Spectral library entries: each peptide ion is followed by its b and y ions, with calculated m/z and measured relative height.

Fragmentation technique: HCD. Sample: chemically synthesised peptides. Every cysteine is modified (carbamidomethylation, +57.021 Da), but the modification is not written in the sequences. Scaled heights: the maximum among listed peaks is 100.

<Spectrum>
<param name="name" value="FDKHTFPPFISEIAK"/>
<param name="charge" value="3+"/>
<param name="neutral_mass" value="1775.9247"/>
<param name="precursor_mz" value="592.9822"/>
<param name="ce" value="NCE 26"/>
<m_z>147.11 218.15 263.10 315.16 330.70 331.23 388.69 391.20 437.22 452.76 460.28 485.74 501.29 528.26 547.31 559.28 574.82 615.82 629.30 659.33 660.39 693.87 723.86 757.92 776.37 780.40 807.46 815.44 815.92 873.43 904.51 1001.57 1117.55</m_z>
<int>2 1 1 1 1 1 7 1 11 5 1 3 100 1 7 5 1 1 3 1 9 1 1 2 24 1 7 2 2 1 23 10 1</int>
<annotation>"y1" "y2" "b2" "b5 2+" "y6 2+" "y3" "b6 2+" "b3" "b7 2+" "y8 2+" "y4" "b8 2+" "y9 2+" "b4" "y5" "b9 2+" "y10 2+" "b10 2+" "b5" "b11 2+" "y6" "y12 2+" "b12 2+" "y13 2+" "b6" "b13 2+" "y7" "y14 2+" "b14 2+" "b7" "y8" "y9" "b9"</annotation>
</Spectrum>

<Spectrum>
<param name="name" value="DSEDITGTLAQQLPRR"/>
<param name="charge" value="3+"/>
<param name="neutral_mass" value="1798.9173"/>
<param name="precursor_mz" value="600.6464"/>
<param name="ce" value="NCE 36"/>
<m_z>175.12 203.07 332.11 399.24 428.27 434.76 447.14 491.30 541.36 541.83 560.22 570.34 620.86 669.42 677.40 734.92 797.47 799.44 868.51 981.60 1139.66</m_z>
<int>15 17 11 2 6 6 17 7 3 8 1 45 100 3 39 40 3 17 4 1 1</int>
<annotation>"y1" "b2" "b3" "y6 2+" "y3" "y7 2+" "b4" "y8 2+" "y4" "y9 2+" "b5" "y10 2+" "y11 2+" "y5" "y12 2+" "y13 2+" "y6" "y14 2+" "y7" "y8" "y10"</annotation>
</Spectrum>

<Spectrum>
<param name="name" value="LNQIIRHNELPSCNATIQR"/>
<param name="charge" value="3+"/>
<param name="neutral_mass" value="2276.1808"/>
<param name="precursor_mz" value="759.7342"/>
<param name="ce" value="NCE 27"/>
<m_z>175.12 228.13 303.18 356.19 416.26 438.26 469.28 495.29 517.31 523.76 559.81 580.30 582.36 588.35 616.35 664.88 702.39 708.39 738.46 770.37 848.42 862.42 875.52 880.95 904.96 949.45 961.50 1025.53 1046.50 1082.56 1118.61 1159.59 1231.69 1288.63 1402.67</m_z>
<int>10 5 6 8 1 1 3 9 5 41 75 6 2 4 58 5 7 3 3 3 7 9 5 2 19 14 12 15 100 4 11 9 18 3 2</int>
<annotation>"y1" "b2" "y2" "b3" "y3" "b7 2+" "b4" "b8 2+" "y4" "y9 2+" "b9 2+" "y10 2+" "b5" "y5" "b10 2+" "b11 2+" "y6" "b12 2+" "b6" "y13 2+" "y14 2+" "y7" "b7" "b15 2+" "y15 2+" "y8" "y16 2+" "y17 2+" "y9" "y18 2+" "b9" "y10" "b10" "y11" "y12"</annotation>
</Spectrum>

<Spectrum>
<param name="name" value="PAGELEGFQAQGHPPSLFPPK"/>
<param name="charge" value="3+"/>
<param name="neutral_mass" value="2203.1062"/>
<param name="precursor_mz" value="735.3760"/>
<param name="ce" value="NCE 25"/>
<m_z>147.11 169.10 171.11 226.12 244.17 341.22 355.16 441.76 468.25 488.29 510.29 538.80 597.29 602.83 638.35 661.81 710.34 775.91 785.46 801.38 804.42 858.92 868.94 882.51 925.48 929.44 932.45 980.98 990.00 1000.47 1018.52 1054.03 1076.59 1185.55 1322.61</m_z>
<int>8 51 4 18 20 100 51 17 25 6 3 4 23 4 9 39 5 10 6 7 68 16 65 53 51 7 40 7 11 5 71 36 9 4 7</int>
<annotation>"y1" "b2" "y3 2+" "b3" "y2" "y3" "b4" "y8 2+" "b5" "y4" "y9 2+" "y10 2+" "b6" "y11 2+" "y12 2+" "b13 2+" "b14 2+" "y14 2+" "y7" "b8" "y15 2+" "b17 2+" "y16 2+" "y8" "y17 2+" "b9" "b18 2+" "b19 2+" "y18 2+" "b10" "y19 2+" "y20 2+" "y10" "b12" "b13"</annotation>
</Spectrum>

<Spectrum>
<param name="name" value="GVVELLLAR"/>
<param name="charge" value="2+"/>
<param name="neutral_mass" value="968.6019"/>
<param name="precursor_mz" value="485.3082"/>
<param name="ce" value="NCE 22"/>
<m_z>157.10 175.12 236.67 246.16 256.17 293.21 357.73 359.24 385.21 407.26 456.80 472.32 498.29 585.41 611.38 714.45 724.46 795.50 813.52</m_z>
<int>44 8 1 30 41 2 2 49 23 100 1 65 20 70 14 79 6 3 52</int>
<annotation>"b2" "y1" "y4 2+" "y2" "b3" "y5 2+" "y6 2+" "y3" "b4" "y7 2+" "y8 2+" "y4" "b5" "y5" "b6" "y6" "b7" "b8" "y7"</annotation>
</Spectrum>

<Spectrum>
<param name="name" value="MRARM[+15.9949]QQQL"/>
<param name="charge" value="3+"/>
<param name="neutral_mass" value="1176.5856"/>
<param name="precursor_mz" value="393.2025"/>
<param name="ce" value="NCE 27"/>
<m_z>132.10 258.15 288.15 331.66 395.69 445.73 459.72 523.75</m_z>
<int>25 7 3 13 74 45 100 60</int>
<annotation>"y1" "b4 2+" "b2" "b5 2+" "b6 2+" "y7 2+" "b7 2+" "b8 2+"</annotation>
</Spectrum>

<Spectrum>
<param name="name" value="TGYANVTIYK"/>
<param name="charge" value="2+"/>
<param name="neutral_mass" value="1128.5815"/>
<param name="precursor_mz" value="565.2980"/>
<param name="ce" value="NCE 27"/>
<m_z>147.11 159.08 310.18 322.14 369.21 393.18 404.73 423.26 486.26 507.22 514.77 524.31 606.29 623.38 707.34 737.42 808.46 820.42 971.52 983.48 1028.54</m_z>
<int>11 28 26 34 1 7 1 9 29 2 2 30 5 15 1 59 100 2 39 1 23</int>
<annotation>"y1" "b2" "y2" "b3" "y6 2+" "b4" "y7 2+" "y3" "y8 2+" "b5" "y9 2+" "y4" "b6" "y5" "b7" "y6" "y7" "b8" "y8" "b9" "y9"</annotation>
</Spectrum>